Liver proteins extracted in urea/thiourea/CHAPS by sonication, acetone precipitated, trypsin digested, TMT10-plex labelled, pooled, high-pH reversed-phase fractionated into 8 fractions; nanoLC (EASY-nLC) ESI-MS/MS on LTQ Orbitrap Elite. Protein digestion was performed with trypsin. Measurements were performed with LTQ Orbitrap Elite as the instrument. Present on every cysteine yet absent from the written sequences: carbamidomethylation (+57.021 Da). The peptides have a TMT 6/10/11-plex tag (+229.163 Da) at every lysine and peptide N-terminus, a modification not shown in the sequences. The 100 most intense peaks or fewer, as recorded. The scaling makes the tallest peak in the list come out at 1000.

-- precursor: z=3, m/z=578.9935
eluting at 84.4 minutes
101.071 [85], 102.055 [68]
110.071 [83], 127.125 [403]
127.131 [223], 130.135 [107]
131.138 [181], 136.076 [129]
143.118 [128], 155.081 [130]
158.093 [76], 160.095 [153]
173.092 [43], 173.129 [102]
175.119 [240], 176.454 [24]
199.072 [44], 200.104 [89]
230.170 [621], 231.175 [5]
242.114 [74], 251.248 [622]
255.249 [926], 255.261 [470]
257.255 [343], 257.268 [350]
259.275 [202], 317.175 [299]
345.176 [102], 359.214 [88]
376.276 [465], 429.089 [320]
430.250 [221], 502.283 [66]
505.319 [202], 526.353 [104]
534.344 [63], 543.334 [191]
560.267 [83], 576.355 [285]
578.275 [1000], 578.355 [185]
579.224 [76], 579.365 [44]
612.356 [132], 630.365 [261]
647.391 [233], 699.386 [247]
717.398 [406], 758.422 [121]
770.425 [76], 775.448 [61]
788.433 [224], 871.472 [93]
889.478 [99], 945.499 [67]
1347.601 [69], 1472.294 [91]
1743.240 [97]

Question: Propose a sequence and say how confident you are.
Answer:
1. EALSSATAQAAEK (prob. 99%)

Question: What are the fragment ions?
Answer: 376.276 y1, 505.319 y2, 576.355 y3, 647.391 y4, 775.448 y5, 359.214 b1, 430.250 b2, 543.334 b3, 630.365 b4, 717.398 b5, 788.433 b6, 889.478 b7, 758.422 y5-17, 612.356 b4-18, 699.386 b5-18, 770.425 b6-18, 871.472 b7-18, 101.071 imm. Q, 102.055 imm. E, 230.170 whole tag, 127.125 reporter, 127.131 reporter, 130.135 reporter, 131.138 reporter, 231.175 whole tag isotope

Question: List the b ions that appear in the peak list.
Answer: b1, b2, b3, b4, b5, b6 and b7.

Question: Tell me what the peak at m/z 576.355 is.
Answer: m/z 576.355, ion y3, the last 3 residues (AEK), charge 1+.

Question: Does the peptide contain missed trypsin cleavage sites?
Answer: Missed cleavages: none.